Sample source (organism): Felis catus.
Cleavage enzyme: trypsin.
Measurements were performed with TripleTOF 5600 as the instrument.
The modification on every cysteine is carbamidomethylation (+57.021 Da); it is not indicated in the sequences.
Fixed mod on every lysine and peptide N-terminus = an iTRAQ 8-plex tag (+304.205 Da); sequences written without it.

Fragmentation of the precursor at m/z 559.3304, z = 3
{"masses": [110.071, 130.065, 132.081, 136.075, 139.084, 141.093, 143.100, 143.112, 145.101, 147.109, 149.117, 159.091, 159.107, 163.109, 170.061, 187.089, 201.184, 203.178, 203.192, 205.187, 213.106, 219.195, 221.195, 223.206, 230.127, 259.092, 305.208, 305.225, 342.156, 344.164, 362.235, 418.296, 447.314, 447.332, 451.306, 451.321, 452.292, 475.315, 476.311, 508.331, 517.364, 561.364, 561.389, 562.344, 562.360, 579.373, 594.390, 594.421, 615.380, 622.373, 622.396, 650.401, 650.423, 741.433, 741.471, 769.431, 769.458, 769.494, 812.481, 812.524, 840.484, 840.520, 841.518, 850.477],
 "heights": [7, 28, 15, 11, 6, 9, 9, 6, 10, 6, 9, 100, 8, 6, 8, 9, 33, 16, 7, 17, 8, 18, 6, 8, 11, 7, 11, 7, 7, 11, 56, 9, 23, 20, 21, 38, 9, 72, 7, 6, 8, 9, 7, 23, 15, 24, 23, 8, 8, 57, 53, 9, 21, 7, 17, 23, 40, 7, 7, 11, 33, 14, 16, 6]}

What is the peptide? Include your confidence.
GIFFAWAQK, firm

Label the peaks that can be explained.
451.321: y1; 579.373: y2; 650.423: y3; 362.235: b1; 475.315: b2; 622.396: b3; 769.458: b4; 840.484: b5; 561.364: y2-H2O; 562.344: y2-NH3; 447.332: a2; 594.390: a3; 159.091: W immonium

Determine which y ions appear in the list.
y1, y2 and y3.

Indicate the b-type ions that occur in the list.
b1, b2, b3, b4 and b5.